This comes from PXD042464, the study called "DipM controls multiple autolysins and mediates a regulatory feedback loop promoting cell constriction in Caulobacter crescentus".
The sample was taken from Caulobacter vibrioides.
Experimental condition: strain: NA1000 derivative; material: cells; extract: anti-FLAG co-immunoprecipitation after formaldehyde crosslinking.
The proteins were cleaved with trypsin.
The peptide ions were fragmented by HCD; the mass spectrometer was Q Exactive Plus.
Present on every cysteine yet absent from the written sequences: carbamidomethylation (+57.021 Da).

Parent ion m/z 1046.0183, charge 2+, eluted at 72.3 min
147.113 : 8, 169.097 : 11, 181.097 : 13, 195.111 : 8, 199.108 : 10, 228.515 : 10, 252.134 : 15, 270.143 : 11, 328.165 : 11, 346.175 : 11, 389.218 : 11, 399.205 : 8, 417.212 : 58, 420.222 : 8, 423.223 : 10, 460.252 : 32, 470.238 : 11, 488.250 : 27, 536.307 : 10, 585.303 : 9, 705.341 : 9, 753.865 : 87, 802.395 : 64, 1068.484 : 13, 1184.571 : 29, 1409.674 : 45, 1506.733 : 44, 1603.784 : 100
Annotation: 147.113 (y1+) | 423.223 (y3+) | 536.307 (y4+) | 1184.571 (y10+) | 1409.674 (y13+) | 705.341 (y13++) | 1506.733 (y14+) | 753.865 (y14++) | 1603.784 (y15+) | 802.395 (y15++) | 169.097 (b2+) | 270.143 (b3+) | 417.212 (b4+) | 488.250 (b5+) | 585.303 (b6+) | 252.134 (b3-H2O+) | 399.205 (b4-H2O+) | 470.238 (b5-H2O+) | 389.218 (a4+) | 460.252 (a5+) | 181.097 (int. PT-H2O) | 195.111 (int. PP) | 199.108 (int. PT) | 328.165 (int. PTF-H2O) | 346.175 (int. PTF) | 420.222 (int. PPPGA)
Rank 1: APTFAPPPGAPMSFADIFEK, probability 99%
Modified residues: none | Calculated monoisotopic mass: 2090.0183 Da | Matched intensity: 97% | Bonds covered: 10 of 19 | Source protein: DegP/HtrA-family serine protease (CCNA_02846, A0A0H3CA51) | Residues: 48-67 | Precursor neutral mass: 2090.022 Da